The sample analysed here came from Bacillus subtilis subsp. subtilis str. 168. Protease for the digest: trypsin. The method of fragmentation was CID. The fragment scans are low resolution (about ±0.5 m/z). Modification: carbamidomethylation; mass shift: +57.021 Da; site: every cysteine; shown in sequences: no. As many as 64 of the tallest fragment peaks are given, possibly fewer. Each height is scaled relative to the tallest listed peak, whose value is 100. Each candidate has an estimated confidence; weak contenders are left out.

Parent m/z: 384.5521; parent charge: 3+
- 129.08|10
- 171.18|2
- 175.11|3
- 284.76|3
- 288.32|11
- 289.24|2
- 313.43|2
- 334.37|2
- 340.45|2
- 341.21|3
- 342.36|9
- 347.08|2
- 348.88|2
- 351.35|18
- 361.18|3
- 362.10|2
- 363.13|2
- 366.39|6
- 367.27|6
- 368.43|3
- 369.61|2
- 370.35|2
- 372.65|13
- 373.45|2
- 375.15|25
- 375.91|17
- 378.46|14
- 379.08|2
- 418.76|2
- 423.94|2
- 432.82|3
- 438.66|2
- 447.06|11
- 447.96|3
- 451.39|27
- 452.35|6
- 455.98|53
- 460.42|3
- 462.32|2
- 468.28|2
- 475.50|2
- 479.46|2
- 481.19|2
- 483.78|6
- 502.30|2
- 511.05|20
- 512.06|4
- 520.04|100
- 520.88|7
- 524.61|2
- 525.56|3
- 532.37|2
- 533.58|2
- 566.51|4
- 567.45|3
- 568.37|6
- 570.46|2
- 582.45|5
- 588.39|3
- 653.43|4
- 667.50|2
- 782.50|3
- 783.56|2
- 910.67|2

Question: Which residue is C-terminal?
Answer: Arginine, written R.

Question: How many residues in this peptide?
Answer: Residues: 9.

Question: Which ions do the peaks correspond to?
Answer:
| m/z | ion |
|---|---|
| 175.11 | y1 +R |
| 288.32 | y2 +L |
| 451.39 | y3 +Y |
| 566.51 | y4 +D |
| 653.43 | y5 +S |
| 782.50 | y6 +E |
| 455.98 | y7 2+ +K |
| 520.04 | y8 2+ +K |
| 351.35 | b6 2+ |
| 432.82 | b7 2+ +Y |
| 447.06 | y7-H2O 2+ |
| 511.05 | y8-H2O 2+ |
| 342.36 | a3 or b6-H2O 2+ |
| 452.35 | y3 isotope |

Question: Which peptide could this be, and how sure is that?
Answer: IKKESDYLR
Match probability: 99%
Competing matches: none in contention

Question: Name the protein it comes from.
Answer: Sulfite reductase [NADPH] hemoprotein beta-component (cysI, O32213), residues 19 to 27.

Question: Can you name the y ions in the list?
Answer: y1, y2, y3, y4, y5, y6, y7 and y8.